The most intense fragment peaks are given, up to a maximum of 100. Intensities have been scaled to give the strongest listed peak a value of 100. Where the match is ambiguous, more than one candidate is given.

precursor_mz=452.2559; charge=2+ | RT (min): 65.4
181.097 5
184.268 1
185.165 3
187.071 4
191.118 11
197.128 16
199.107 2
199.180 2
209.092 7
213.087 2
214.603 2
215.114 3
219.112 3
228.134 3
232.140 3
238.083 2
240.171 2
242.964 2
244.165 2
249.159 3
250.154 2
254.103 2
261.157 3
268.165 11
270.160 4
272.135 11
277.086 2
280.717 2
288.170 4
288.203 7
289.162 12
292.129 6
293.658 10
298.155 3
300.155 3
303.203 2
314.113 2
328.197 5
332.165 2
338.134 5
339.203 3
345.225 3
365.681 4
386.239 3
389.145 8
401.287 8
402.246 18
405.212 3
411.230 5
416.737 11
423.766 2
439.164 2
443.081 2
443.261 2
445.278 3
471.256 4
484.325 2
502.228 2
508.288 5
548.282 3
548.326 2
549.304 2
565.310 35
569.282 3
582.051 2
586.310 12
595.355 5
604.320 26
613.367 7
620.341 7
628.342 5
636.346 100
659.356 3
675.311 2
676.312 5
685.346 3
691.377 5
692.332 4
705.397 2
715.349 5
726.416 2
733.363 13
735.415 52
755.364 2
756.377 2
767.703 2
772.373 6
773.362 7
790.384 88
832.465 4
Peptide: APVAGYIGR
Probability correct: 99%
Elemental formula: C41H66N12O11
Calculated monoisotopic mass: 902.4974 Da
Matched intensity: 37%
Species: Chlorobaculum tepidum
Measured neutral mass: 902.497 Da
Fragment matches: 232.14: y2, 345.23: y3, 508.29: y4, 565.31: y5, 636.35: y6, 735.42: y7, 832.47: y8, 416.74: y8^2, 268.17: b3, 339.20: b4, 215.11: y2-NH3, 328.20: y3-NH3, 548.28: y5-NH3, 250.15: b3-H2O, 240.17: a3, 228.13: internal-VAG, 292.13: internal-AGY, 405.21: internal-AGYI

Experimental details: Sample: Chlorobaculum tepidum TLS. Peptides were generated by digestion with trypsin. Fragmentation was carried out by HCD.